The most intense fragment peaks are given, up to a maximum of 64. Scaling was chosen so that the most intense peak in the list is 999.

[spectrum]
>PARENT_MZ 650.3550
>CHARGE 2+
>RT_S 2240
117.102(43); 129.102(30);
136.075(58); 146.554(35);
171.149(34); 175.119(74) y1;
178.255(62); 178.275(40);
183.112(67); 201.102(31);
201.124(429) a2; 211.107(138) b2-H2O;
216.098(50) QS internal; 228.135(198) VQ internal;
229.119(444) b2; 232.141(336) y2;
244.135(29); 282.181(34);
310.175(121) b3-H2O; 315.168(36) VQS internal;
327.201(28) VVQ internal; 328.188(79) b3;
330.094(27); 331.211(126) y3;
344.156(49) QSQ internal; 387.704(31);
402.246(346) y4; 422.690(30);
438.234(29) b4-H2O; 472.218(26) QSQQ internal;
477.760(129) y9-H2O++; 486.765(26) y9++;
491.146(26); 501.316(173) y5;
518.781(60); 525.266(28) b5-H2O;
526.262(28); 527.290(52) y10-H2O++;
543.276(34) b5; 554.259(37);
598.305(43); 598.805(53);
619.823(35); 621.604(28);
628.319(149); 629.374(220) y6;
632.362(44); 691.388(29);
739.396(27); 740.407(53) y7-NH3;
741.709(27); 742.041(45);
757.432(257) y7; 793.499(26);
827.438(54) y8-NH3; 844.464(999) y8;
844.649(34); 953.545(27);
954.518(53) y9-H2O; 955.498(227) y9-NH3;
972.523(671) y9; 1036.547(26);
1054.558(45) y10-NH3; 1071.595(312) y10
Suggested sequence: EVVQSQQVAVGR, probability 0.99
Mods: none; Theoretical neutral mass: 1298.6943 Da; Precursor error: +0.9 ppm; Explained intensity: 82%; Cleavages seen: 10 of 11; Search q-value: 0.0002; Protein: Rho guanine nucleotide exchange factor 1 (ARHGEF1, Q92888); Position in protein: 141-152; Species: Homo sapiens; Neutral mass: 1298.695 Da; Order not shown by the fragments: E1-V2

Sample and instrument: Derived from Homo sapiens. The sample: clinical group: acute myeloid leukemia; extract: HLA-bound peptides (immunoprecipitation). No digest: the peptides were measured without adding a protease. The data were collected using HCD fragmentation.